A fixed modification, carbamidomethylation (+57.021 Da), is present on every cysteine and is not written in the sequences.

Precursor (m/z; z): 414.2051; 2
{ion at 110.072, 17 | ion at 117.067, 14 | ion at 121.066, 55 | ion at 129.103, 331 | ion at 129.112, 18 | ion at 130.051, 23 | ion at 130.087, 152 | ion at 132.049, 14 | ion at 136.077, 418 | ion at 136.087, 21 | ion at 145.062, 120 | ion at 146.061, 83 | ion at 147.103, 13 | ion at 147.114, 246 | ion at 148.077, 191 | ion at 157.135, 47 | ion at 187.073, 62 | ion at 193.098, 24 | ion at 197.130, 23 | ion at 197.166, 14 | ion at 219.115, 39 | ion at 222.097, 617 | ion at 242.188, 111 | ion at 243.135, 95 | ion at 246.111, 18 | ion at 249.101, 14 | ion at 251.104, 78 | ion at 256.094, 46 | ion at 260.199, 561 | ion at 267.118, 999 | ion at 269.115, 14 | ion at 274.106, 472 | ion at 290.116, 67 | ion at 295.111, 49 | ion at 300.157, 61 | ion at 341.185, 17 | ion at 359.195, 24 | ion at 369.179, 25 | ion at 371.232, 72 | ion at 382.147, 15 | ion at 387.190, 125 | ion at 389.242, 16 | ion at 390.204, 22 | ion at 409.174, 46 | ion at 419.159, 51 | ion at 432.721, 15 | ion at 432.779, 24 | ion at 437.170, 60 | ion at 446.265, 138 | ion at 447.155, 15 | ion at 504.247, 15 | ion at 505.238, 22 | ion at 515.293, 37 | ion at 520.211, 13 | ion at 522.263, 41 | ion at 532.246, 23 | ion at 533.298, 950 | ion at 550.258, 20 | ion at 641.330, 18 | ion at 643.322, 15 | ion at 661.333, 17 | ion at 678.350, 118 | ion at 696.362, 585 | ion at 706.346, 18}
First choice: MYSGELK 99%
Mods: none
Molecular formula: C36H58N8O12S
Precursor error: +7.4 ppm
Intensity explained: 77%
Bonds covered: 6 of 6
Observed mass: 826.396 Da
Annotated peaks:
int. SG-CO 117.067
y_1-H2O 129.103
y_1-NH3 130.087
immonium Y 136.077
int. SG 145.062
y_1 147.114
int. GE 187.073
y_2-H2O 242.188
int. EL 243.135
int. YS 251.104
int. SGE-H2O 256.094
y_2 260.199
a_2 267.118
int. SGE 274.106
b_2 295.111
int. GEL 300.157
y_3-H2O 371.232
b_3 382.147
int. SGEL 387.190
y_3 389.242
int. YSGE 437.170
y_4 446.265
y_5 533.298
y_6-H2O 678.350
y_6 696.362

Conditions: Species of origin: Homo sapiens. MS/MS fragmentation: HCD.